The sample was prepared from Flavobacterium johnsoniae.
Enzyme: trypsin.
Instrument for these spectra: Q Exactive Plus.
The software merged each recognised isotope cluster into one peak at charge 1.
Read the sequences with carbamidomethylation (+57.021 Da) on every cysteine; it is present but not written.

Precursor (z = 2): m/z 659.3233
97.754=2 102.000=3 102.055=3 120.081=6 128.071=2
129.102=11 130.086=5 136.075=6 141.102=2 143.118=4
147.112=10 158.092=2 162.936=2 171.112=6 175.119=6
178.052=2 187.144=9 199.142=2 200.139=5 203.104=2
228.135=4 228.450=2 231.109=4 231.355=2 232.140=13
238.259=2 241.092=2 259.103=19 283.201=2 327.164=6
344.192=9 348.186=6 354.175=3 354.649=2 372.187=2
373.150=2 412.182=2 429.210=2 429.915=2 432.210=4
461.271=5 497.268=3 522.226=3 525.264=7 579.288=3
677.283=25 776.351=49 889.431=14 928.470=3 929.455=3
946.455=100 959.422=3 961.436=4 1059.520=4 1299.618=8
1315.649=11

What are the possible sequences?
GSNIGIVSNEDGR, probability 99%

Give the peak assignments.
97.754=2 [?] 102.000=3 [?] 102.055=3 [imm(E)] 120.081=6 [?] 128.071=2 [?]
129.102=11 [?] 130.086=5 [?] 136.075=6 [?] 141.102=2 [?] 143.118=4 [IG-CO internal]
147.112=10 [?] 158.092=2 [y1-NH3] 162.936=2 [?] 171.112=6 [IG internal] 175.119=6 [y1]
178.052=2 [?] 187.144=9 [?] 199.142=2 [?] 200.139=5 [NI-CO internal] 203.104=2 [?]
228.135=4 [NI internal] 228.450=2 [?] 231.109=4 [a3] 231.355=2 [?] 232.140=13 [y2]
238.259=2 [?] 241.092=2 [b3-H2O] 259.103=19 [b3] 283.201=2 [?] 327.164=6 [?]
344.192=9 [a4] 348.186=6 [?] 354.175=3 [b4-H2O] 354.649=2 [?] 372.187=2 [b4]
373.150=2 [?] 412.182=2 [b5-NH3] 429.210=2 [b5] 429.915=2 [?] 432.210=4 [?]
461.271=5 [?] 497.268=3 [?] 522.226=3 [?] 525.264=7 [b6-NH3] 579.288=3 [?]
677.283=25 [y6] 776.351=49 [y7] 889.431=14 [y8] 928.470=3 [?] 929.455=3 [?]
946.455=100 [y9] 959.422=3 [?] 961.436=4 [?] 1059.520=4 [?] 1299.618=8 [?]
1315.649=11 [?]

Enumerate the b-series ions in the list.
b3, b4 and b5.

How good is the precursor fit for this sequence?
Calculation gives m/z 659.3233, hence an error of 0.0 ppm.

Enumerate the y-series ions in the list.
y1, y2, y6, y7, y8 and y9.

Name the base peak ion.
The peak at m/z 946.455 comes from y9, that is, the last 9 residues (GIVSNEDGR), charge 1+.